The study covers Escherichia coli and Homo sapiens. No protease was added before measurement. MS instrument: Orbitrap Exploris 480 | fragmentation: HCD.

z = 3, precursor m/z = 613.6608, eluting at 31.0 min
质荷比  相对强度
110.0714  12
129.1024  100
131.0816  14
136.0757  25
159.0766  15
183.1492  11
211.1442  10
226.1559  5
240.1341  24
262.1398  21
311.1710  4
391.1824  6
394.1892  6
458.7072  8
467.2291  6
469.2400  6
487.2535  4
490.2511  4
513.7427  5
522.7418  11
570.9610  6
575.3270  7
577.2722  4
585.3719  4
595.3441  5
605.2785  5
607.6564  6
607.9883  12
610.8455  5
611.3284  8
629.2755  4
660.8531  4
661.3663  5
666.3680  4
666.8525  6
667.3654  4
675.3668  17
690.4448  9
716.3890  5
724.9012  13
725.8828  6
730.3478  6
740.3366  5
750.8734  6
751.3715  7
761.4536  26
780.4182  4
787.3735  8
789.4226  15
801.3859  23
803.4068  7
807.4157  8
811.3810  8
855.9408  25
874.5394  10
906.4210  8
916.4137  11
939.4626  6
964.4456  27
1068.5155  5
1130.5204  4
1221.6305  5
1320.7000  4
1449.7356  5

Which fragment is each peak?
| m/z | ion |
|---|---|
| 262.1398 | y2 +KD |
| 391.1824 | y3 +E |
| 490.2511 | y4 +V |
| 906.4210 | y8 |
| 1130.5204 | y10 +SH |
| 750.8734 | y13++ +LEK |
| 807.4157 | y14++ +L |
| 855.9408 | y15++ +P |
| 570.9610 | y15+++ |
| 226.1559 | b2 +KP |
| 575.3270 | b10++ |
| 610.8455 | b11++ +A |
| 675.3668 | b12++ +E |
| 724.9012 | b13++ +V |
| 789.4226 | b14++ +E |
| 666.3680 | b12-H2O++ |
| 666.8525 | b12-NH3++ |
| 716.3890 | b13-NH3++ |
| 780.4182 | b14-H2O++ |
| 607.6564 | p-H2O+++ |
| 607.9883 | p-NH3+++ |
| 110.0714 | immonium H |
| 751.3715 | y13++ iso1 |

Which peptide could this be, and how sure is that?
- KPLLEKSHCIAEVEKD - 99%